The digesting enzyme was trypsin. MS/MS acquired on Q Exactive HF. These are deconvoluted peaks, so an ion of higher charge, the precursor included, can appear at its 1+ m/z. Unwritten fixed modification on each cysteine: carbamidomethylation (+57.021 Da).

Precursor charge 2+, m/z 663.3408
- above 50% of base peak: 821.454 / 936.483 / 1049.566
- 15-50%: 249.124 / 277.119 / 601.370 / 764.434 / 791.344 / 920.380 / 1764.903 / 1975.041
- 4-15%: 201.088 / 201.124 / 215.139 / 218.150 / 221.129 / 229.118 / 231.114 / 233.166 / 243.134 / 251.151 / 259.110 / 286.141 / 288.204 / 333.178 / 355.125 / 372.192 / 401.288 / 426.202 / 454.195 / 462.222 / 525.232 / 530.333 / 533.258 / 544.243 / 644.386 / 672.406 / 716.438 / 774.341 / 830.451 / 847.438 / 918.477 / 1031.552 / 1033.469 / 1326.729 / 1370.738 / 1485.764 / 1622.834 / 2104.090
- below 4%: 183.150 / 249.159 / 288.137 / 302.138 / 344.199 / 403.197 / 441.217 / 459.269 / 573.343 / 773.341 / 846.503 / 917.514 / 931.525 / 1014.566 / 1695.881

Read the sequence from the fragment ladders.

Precursor m/z 663.3408 at 2+ works out to 1324.667 Da neutral mass.

The y ions, taken from the C-terminus, build up from water plus a proton (19.018):
y2 288.204: +269.186 = perhaps L/I + R (order unknown)
y3 401.288: +113.084 = L/I
y4 530.333: +129.045 = E
y5 601.370: +71.037 = A
y6 764.434: +163.064 = Y
y7 821.454: +57.020 = G
y8 936.483: +115.029 = D
y9 1049.566: +113.083 = L/I
Last y ion to whole peptide (MH+): 276.11 = perhaps E + F (order unknown)

These singly charged ions give only part of the sequence: [276.11 Da]LDGYAEL[269.186 Da]. Leu and Ile weigh the same, so both are written L.

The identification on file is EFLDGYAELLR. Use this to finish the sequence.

276.11: EF, 276.111 by calculation
269.186: LR, 269.185 by calculation
Total: 1324.666 Da calculated, 1324.667 Da from the precursor.

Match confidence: 0.99
Peaks accounted for: 288.204 y2, 401.288 y3, 530.333 y4, 601.370 y5, 764.434 y6, 821.454 y7, 936.483 y8, 1049.566 y9, 277.119 b2, 918.477 y8-18, 1031.552 y9-18, 259.110 b2-18, 372.192 b3-18, 544.243 b5-18, 249.124 a2, 201.088 int(AE), 201.124 int(LD-28), 215.139 int(EL-28), 229.118 int(LD), 243.134 int(EL), 286.141 int(LDG)